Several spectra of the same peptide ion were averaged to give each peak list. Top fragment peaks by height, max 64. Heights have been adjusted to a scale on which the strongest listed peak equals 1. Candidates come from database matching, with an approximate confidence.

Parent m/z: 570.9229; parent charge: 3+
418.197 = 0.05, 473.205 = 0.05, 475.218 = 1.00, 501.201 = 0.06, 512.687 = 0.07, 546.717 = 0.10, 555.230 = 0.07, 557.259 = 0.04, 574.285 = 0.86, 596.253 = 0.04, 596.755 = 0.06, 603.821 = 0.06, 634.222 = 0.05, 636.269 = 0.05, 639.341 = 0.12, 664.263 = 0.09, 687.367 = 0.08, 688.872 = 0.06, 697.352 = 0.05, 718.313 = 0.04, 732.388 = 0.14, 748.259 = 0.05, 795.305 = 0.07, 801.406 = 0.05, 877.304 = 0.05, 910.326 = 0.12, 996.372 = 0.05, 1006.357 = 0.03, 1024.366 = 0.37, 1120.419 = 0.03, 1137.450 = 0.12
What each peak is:
y3: 418.197
y4: 475.218
y5: 574.285
y6: 687.367
y7: 801.406
b4: 501.201
b5: 664.263
b6: 795.305
b7: 910.326
b8: 1024.366
b8^2: 512.687
b9: 1137.450
y5-NH3: 557.259
b8-H2O: 1006.357
b9-NH3: 1120.419
a4: 473.205
a5: 636.269
a8: 996.372
Hits:
1. FESHYMDNLVGNER (confidence 0.99)
Intensity explained: 78%; Residues whose order the peaks leave open: F1-H4, N12-R14

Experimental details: In terms of species, the sample is from Zea mays. Ion dissociation was performed by CID.